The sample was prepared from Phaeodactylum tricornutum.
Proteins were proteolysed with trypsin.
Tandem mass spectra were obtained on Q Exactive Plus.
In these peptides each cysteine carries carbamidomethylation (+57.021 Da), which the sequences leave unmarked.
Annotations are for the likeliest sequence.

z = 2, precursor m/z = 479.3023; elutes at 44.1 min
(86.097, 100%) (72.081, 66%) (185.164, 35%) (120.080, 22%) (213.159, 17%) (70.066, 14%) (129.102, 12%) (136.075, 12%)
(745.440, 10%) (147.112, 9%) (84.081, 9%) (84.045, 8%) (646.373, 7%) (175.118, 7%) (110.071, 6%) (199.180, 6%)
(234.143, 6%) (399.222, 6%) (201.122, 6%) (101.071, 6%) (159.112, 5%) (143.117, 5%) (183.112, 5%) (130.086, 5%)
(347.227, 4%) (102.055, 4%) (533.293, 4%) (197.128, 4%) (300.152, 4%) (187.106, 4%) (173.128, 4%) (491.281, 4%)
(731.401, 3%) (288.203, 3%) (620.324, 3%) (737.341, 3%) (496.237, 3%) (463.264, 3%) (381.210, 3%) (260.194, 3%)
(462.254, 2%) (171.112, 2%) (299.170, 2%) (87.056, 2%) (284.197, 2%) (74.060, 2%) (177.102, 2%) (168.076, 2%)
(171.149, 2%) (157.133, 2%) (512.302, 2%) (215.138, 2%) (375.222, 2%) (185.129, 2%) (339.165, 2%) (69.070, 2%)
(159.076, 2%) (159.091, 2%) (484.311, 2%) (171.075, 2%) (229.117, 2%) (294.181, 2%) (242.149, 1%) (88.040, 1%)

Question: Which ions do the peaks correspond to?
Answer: 147.11 = y1, 234.14 = y2, 347.23 = y3, 462.25 = y4, 533.29 = y5, 646.37 = y6, 745.44 = y7, 213.16 = b2, 129.10 = y1-H2O, 130.09 = y1-NH3, 185.16 = a2, 157.13 = LA-CO internal, 173.13 = IS-CO internal, 183.11 = IS-H2O internal, 185.13 = LA internal, 201.12 = IS internal, 229.12 = DI internal, 284.20 = VLA internal, 300.15 = LAD internal, 399.22 = VLAD internal, 72.08 = Imm-V, 84.08 = Imm-K-NH3, 86.10 = Imm-L/I, 88.04 = Imm-D

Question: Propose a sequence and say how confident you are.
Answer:
1. VIVLADISK [99%]

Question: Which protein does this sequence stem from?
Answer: Flavin reductase like domain-containing protein (PTTT1_LOCUS22823, A0A8J9S547), residues 183 to 191.

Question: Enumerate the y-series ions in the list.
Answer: y1, y2, y3, y4, y5, y6 and y7.

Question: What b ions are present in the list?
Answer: b2.